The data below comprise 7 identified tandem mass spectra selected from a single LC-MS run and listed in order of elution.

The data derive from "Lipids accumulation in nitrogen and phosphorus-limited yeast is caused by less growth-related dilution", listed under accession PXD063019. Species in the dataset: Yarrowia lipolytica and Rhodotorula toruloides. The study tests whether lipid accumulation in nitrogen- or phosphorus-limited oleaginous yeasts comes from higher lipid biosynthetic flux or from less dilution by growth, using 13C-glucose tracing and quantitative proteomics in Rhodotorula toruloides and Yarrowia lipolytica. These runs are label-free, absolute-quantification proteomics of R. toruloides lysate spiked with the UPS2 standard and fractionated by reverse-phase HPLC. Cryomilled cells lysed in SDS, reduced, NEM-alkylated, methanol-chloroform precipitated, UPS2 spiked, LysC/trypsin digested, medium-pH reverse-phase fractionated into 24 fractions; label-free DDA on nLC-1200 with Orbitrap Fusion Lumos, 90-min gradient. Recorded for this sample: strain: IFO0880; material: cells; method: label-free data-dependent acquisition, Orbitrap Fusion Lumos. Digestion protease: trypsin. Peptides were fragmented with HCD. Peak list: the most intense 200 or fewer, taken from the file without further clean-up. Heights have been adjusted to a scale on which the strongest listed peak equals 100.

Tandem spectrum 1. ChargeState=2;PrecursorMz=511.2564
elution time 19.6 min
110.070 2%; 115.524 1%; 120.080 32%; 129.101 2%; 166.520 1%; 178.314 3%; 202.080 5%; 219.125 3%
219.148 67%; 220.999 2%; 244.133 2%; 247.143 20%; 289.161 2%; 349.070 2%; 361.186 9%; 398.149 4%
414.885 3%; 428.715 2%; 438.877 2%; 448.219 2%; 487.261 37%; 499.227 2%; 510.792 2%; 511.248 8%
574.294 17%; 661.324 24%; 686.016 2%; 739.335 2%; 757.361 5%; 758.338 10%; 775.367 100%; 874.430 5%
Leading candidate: FVNSSPTGGR - very strong, 99%
Error: -0.6 ppm
Cleavages seen: 6 of 9
Neutral mass: 1020.498 Da
Order taken from the database: P6-T7, G8-R10
Assigned peaks:
* 120.080 = immonium F
* 202.080 = int NS
* 219.148 = a2
* 244.133 = y5^2
* 247.143 = b2
* 289.161 = y3
* 361.186 = b3
* 428.715 = y9-H2O^2
* 448.219 = b4
* 487.261 = y5
* 574.294 = y6
* 661.324 = y7
* 757.361 = y8-H2O
* 758.338 = y8-NH3
* 775.367 = y8
* 874.430 = y9

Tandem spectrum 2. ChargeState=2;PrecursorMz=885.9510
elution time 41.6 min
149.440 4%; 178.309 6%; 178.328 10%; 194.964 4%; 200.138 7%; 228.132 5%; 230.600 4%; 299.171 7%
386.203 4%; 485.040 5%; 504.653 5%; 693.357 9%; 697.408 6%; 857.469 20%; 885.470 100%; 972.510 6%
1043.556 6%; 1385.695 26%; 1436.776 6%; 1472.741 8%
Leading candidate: NLASPSASATSSPQLSPR - strong, 90%
Error: -1.9 ppm
Cleavages seen: 6 of 17
Neutral mass: 1769.887 Da
Order taken from the database: N1-L2, P5-S8, T10-S12, P13-R18
Assigned peaks:
* 200.138 = a2
* 228.132 = b2
* 299.171 = b3
* 386.203 = b4
* 693.357 = y14^2
* 697.408 = y6
* 972.510 = y9
* 1043.556 = y10
* 1385.695 = y14
* 1472.741 = y15

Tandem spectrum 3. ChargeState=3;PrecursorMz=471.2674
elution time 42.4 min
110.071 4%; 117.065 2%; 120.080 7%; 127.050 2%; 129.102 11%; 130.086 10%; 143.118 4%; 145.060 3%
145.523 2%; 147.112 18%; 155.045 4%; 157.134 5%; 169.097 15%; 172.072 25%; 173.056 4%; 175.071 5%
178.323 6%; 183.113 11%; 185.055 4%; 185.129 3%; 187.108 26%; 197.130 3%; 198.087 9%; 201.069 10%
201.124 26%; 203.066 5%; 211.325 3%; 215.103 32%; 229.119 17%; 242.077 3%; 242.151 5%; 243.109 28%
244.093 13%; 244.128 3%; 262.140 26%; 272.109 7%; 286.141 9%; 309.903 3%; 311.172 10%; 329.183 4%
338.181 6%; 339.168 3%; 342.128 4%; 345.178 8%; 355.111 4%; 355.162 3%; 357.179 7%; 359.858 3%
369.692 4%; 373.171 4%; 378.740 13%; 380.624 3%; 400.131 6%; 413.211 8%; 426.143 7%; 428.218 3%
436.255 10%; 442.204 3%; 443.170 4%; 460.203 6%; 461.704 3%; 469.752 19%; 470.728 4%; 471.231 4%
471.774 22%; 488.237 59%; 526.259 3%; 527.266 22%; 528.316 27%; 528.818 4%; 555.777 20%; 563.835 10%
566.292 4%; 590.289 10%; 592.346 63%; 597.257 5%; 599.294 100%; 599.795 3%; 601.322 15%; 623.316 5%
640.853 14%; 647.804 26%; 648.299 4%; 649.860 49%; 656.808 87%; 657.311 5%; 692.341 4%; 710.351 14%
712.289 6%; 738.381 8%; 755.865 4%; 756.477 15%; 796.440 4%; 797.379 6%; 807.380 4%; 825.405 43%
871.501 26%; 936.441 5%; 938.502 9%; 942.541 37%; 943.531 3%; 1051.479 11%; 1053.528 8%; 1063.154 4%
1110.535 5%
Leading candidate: LDGAIADGRPLSVK - very strong, 99%
Error: -1.9 ppm
Cleavages seen: 8 of 13
Neutral mass: 1410.780 Da
Order taken from the database: G8-V13
Assigned peaks:
* 129.102 = y1-H2O
* 130.086 = y1-NH3
* 147.112 = y1
* 201.124 = a2
* 229.119 = b2
* 242.151 = int GAI
* 244.093 = int DGA
* 286.141 = b3
* 329.183 = a4
* 339.168 = b4-H2O
* 357.179 = b4
* 378.740 = y7^2
* 436.255 = y8^2
* 528.316 = y10^2
* 528.818 = y10^2 isotope
* 563.835 = y11^2
* 592.346 = y12^2
* 640.853 = y13-H2O^2
* 649.860 = y13^2
* 756.477 = y7
* 871.501 = y8
* 942.541 = y9
Likely interfering peptide: VDSGDLSHLPEDK (3+), giving b2 215.103, y2 262.140, y4 488.237, y5 601.322, y6 738.381, y8 938.502, y9 1053.528

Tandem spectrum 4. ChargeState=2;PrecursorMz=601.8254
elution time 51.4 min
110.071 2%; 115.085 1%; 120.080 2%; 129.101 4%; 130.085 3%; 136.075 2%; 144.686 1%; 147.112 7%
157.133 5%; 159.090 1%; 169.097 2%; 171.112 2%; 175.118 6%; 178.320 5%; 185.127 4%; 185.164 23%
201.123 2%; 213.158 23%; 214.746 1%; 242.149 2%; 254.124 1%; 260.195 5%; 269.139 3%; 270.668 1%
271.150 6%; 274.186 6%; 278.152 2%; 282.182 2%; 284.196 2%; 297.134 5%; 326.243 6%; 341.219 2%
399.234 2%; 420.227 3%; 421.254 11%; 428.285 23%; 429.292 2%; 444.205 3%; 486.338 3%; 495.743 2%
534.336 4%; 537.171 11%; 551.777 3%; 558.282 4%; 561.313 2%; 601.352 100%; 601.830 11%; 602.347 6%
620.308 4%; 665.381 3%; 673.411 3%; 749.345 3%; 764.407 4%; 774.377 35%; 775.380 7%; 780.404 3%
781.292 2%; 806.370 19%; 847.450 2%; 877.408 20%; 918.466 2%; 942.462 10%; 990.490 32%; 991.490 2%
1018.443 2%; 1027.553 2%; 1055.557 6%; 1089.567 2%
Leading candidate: IVLAGEAEAAMK - very strong, 99%
Error: -1.2 ppm
Cleavages seen: 9 of 11
Neutral mass: 1201.636 Da
Order taken from the database: A7-E8
Assigned peaks:
* 129.101 = y1-H2O
* 130.085 = y1-NH3
* 147.112 = y1
* 157.133 = int LA-CO
* 185.127 = int LA
* 185.164 = a2
* 213.158 = b2
* 242.149 = int LAG
* 278.152 = y2
* 284.196 = int VLA
* 326.243 = b3
* 341.219 = int VLAG
* 420.227 = y4
* 495.743 = y10^2
* 620.308 = y6
* 749.345 = y7
* 806.370 = y8
* 877.408 = y9
* 990.490 = y10
* 991.490 = y10 isotope
* 1089.567 = y11

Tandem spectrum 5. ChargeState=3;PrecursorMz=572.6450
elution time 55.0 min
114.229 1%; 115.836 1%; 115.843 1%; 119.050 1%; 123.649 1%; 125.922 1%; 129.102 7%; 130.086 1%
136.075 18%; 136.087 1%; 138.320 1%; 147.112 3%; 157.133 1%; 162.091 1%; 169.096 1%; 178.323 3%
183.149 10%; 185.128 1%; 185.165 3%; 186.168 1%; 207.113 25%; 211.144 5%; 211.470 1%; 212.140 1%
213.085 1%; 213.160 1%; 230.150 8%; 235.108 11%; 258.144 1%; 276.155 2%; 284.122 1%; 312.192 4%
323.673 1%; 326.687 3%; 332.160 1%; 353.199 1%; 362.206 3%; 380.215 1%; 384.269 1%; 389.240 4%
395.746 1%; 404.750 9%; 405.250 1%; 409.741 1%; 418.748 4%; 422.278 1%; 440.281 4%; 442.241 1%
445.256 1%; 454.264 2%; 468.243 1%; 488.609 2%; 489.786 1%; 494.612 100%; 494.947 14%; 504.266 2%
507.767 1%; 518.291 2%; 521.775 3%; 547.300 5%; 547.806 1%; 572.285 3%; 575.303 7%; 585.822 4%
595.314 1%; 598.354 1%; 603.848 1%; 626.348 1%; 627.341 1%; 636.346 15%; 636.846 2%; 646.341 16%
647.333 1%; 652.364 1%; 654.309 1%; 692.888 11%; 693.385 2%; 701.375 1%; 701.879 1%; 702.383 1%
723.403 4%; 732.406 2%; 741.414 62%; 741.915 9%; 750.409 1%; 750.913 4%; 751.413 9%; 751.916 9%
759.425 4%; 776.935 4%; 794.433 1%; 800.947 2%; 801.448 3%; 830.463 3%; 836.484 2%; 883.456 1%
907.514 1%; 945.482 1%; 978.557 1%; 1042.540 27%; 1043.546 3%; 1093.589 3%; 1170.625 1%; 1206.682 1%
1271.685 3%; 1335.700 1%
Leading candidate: YAPITKPDAIAADIEK - very strong, 99%
Error: -0.6 ppm
Cleavages seen: 15 of 15
Neutral mass: 1714.913 Da
Order taken from the database: none
Assigned peaks:
* 129.102 = y1-H2O
* 130.086 = y1-NH3
* 136.075 = immonium Y
* 147.112 = y1
* 157.133 = int AI-CO
* 169.096 = int AP
* 183.149 = int PI-CO
* 185.128 = int AI
* 207.113 = a2
* 211.144 = int PI
* 212.140 = int TK-H2O
* 213.085 = int PD
* 230.150 = int TK
* 235.108 = b2
* 258.144 = y2-H2O
* 276.155 = y2
* 284.122 = int PDA
* 312.192 = int PIT
* 323.673 = y6^2
* 332.160 = b3
* 380.215 = y7^2
* 389.240 = y3
* 468.243 = int PDAIA
* 494.612 = y14^3
* 494.947 = y14^3 isotope
* 504.266 = y4
* 518.291 = y15^3
* 521.775 = y10^2
* 575.303 = y5
* 585.822 = y11^2
* 627.341 = y12-H2O^2
* 636.346 = y12^2
* 636.846 = y12^2 isotope
* 646.341 = y6
* 652.364 = int PITKPD
* 692.888 = y13^2
* 693.385 = y13^2 isotope
* 732.406 = y14-H2O^2
* 741.414 = y14^2
* 741.915 = y14^2 isotope
* 759.425 = y7
* 776.935 = y15^2
* 830.463 = y8
* 945.482 = y9
* 1042.540 = y10
* 1043.546 = y10 isotope
* 1271.685 = y12

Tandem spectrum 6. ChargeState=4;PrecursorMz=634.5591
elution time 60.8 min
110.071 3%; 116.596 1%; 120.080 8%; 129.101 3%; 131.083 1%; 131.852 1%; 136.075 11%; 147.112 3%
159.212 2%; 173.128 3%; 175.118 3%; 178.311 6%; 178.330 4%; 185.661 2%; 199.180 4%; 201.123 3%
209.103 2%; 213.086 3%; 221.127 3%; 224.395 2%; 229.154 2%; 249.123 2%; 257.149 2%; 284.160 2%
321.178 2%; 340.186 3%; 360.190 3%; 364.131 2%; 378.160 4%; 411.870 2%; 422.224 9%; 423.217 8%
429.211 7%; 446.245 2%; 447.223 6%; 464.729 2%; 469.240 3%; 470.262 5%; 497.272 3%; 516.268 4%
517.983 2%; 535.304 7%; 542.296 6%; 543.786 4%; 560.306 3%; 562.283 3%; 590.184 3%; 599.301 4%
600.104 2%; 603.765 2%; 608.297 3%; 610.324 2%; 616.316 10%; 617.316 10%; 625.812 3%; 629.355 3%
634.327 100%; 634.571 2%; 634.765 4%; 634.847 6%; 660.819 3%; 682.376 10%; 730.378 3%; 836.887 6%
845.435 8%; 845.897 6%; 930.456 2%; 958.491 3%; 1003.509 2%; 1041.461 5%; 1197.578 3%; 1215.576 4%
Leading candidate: AHHGIITDLQM[+15.9949]SPDGTYFITSSK - very strong, 99%
Error: -1.5 ppm
Cleavages seen: 15 of 22
Neutral mass: 2534.207 Da
Order taken from the database: A1-H2, H3-I5, T7-D8, P13-D14, G15-T16
Assigned peaks:
* 110.071 = immonium H
* 120.080 = immonium F
* 129.101 = y1-H2O
* 136.075 = immonium Y
* 147.112 = y1
* 209.103 = b2
* 213.086 = int PD
* 321.178 = y3
* 411.870 = b11^3
* 422.224 = y4
* 423.217 = b8^2
* 516.268 = b5
* 535.304 = y5
* 543.786 = b10^2
* 599.301 = y11-H2O^2
* 608.297 = y11^2
* 629.355 = b6
* 660.819 = b12^2
* 682.376 = y6
* 836.887 = b16-H2O^2
* 845.435 = b8
* 845.897 = b16^2
* 958.491 = b9
* 1003.509 = y9
* 1197.578 = y11-H2O
* 1215.576 = y11

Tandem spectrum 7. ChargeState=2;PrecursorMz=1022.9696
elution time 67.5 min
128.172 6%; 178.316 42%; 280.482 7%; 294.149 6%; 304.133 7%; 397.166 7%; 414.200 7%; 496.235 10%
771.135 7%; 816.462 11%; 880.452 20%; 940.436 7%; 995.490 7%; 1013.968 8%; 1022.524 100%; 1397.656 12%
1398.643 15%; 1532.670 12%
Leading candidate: QADVVMENYDPAFASIM[+15.9949]K - strong, 90%
Error: -1.7 ppm
Cleavages seen: 5 of 17
Neutral mass: 2043.925 Da
Order taken from the database: Q1-V4, M6-Y9, P11-I16, M17-K18
Assigned peaks:
* 294.149 = y2
* 414.200 = b4
* 496.235 = b5-NH3
* 816.462 = y8-CH4SO
* 880.452 = y8
* 995.490 = y9
* 1013.968 = parent-H2O^2
* 1532.670 = y13